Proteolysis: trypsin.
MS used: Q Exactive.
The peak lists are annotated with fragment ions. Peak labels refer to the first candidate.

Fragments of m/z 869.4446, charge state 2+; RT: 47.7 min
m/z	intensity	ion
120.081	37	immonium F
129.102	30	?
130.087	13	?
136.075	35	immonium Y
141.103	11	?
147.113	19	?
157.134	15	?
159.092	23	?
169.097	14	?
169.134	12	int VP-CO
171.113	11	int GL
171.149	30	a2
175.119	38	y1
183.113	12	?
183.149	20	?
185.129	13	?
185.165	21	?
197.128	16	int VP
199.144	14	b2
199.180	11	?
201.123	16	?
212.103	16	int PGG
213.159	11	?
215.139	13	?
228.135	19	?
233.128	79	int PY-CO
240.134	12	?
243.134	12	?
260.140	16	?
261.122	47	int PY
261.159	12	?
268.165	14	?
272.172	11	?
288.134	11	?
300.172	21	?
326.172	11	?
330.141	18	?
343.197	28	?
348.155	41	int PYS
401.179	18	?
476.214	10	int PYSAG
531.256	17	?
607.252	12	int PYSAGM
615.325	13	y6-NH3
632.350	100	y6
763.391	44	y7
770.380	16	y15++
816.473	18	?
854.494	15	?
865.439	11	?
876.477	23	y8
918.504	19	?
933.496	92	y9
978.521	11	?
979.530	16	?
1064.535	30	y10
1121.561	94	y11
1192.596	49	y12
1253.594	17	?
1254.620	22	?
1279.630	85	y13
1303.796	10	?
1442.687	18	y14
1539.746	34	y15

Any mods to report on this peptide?
Negative.

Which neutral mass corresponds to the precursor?
1736.875 Da = 2 × (m/z − 1.00728).

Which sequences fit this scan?
VVPYSAGMGLMPGGVFR (almost certain)

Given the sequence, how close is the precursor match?
The error is +0.2 ppm, given a calculated m/z of 869.4444.

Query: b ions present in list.
b2.